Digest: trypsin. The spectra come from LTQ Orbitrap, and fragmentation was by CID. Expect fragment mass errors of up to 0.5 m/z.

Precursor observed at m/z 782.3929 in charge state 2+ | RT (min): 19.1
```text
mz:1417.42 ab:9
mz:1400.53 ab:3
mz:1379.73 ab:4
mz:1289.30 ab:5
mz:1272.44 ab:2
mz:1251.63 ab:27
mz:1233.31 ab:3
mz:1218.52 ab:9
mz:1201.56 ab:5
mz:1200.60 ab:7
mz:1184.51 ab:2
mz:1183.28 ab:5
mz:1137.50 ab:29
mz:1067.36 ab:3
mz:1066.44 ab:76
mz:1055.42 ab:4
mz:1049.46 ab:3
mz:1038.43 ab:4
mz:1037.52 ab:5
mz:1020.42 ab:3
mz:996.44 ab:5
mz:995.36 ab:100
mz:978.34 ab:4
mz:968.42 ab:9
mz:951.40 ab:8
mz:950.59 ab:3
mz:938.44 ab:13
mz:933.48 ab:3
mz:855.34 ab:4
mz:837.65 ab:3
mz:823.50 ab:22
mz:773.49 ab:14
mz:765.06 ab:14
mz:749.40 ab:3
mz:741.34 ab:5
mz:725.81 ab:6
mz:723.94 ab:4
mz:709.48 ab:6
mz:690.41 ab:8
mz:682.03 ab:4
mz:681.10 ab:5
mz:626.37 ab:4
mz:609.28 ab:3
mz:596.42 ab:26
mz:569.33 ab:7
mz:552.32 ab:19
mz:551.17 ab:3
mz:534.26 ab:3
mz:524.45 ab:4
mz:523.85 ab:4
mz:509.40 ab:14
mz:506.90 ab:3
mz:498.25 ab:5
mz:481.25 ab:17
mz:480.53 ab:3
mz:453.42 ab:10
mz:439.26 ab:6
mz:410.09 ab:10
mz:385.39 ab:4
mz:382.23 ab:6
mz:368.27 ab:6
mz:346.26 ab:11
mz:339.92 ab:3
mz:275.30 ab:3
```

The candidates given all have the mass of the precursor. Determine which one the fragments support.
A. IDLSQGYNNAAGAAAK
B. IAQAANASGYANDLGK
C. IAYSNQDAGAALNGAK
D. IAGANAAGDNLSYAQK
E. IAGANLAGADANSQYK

(D)

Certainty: 0.99
Marked peaks: y2 (275.30); y3 (346.26); b5-NH3 (410.09); b6-NH3 (481.25); b6 (498.25); y4 (509.40); b7-H2O (551.17); b7-NH3 (552.32); b7 (569.33); y5 (596.42); b8-NH3 (609.28); y14²⁺ (690.41); y6 (709.48); y15²⁺ (725.81); b9 (741.34); precursor-H2O²⁺ (773.49); y7 (823.50); b10 (855.34); y8 (938.44); b11-H2O (950.59); b11-NH3 (951.40); b11 (968.42); y9-NH3 (978.34); y9 (995.36); y9 M+1 (996.44); b12-H2O (1037.52); y10-NH3 (1049.46); b12 (1055.42); y10 (1066.44); y10 M+1 (1067.36); y11 (1137.50); b13-H2O (1200.60); b13 (1218.52); y12 (1251.63); b14-NH3 (1272.44); y14 (1379.73); b15-NH3 (1400.53); b15 (1417.42)